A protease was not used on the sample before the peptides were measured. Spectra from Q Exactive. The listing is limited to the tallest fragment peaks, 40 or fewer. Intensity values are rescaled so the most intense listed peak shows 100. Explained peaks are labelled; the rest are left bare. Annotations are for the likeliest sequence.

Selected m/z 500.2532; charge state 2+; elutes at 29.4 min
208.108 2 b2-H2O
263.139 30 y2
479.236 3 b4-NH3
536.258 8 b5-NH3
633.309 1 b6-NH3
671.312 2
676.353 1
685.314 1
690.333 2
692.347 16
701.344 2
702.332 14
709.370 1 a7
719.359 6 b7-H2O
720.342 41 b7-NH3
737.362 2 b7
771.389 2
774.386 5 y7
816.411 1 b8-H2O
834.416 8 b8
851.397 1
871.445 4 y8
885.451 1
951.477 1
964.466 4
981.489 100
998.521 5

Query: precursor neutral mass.
Taking the proton mass 1.00728 off the m/z and then multiplying by 2 gives 998.492 Da.

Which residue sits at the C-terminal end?
F = phenylalanine.

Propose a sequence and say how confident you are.
QPNRGPSPF
Est. probability: 0.99
Could also be: none found

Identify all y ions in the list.
y2, y7 and y8.